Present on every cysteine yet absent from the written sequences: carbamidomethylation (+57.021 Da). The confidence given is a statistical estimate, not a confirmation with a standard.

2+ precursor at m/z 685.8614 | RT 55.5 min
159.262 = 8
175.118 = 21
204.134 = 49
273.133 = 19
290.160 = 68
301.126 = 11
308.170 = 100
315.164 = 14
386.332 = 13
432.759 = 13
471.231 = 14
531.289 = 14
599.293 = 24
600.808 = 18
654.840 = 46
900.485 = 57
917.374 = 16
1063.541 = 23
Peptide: GLHYQIQQAQGK, confident
Modifications: none
Formula: C60H95N19O18
Mass error: -1.5 ppm
Cleavages seen: 6 of 11
Precursor neutral mass: 1369.708 Da
Annotation: y2 = 204.134, internal-HY-CO = 273.133, b3-H2O = 290.160, internal-HY = 301.126, b3 = 308.170, y3-NH3 = 315.164, b4 = 471.231, y5 = 531.289, b5 = 599.293, y10^2 = 600.808, y8 = 900.485, y9 = 1063.541

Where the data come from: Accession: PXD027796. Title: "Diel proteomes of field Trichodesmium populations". Sample conditions: organism: Trichodesmium; material: colonies of mixed morphology; setting: open ocean surface, subtropical Atlantic; extract: SDS protein extract, tryptic digest. Enzymatic digestion was performed using trypsin. Source instrument: Q Exactive HF.